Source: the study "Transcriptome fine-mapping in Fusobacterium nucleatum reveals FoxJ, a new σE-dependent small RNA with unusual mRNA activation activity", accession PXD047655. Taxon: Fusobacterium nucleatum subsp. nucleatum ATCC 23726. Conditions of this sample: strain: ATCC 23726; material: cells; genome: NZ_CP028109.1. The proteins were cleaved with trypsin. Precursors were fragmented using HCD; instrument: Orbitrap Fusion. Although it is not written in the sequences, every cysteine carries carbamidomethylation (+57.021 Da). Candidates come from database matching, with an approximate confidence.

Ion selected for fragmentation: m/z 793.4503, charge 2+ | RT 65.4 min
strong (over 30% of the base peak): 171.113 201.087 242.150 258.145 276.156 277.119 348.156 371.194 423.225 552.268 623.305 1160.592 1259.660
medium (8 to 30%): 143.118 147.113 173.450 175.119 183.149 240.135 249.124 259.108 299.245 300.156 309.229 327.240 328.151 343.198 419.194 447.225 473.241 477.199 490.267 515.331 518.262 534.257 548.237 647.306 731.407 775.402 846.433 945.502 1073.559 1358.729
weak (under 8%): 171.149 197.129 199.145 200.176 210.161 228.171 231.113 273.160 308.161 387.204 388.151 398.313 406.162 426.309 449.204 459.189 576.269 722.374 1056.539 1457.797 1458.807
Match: KVVVSQVDTDNIIR (0.99)
Mods: none
Chemical formula: C68H120N20O23
Calculated mass: 1584.8835 Da
Error: +1.6 ppm
Explained intensity: 23%
Bond coverage: 10 of 13
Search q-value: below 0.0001
Protein's organism: Fusobacterium nucleatum
Assignments: 175.119: y1 +R; 515.331: y4 +NII; 731.407: y6 +TD; 846.433: y7 +D; 945.502: y8 +V; 1073.559: y9 +Q; 1160.592: y10 +S; 1259.660: y11 +V; 1358.729: y12 +V; 1457.797: y13 +V; 228.171: b2 +KV; 327.240: b3 +V; 426.309: b4 +V; 1056.539: y9-NH3; 210.161: b2-H2O; 309.229: b3-H2O; 200.176: a2; 299.245: a3; 398.313: a4; 1458.807: y13 iso1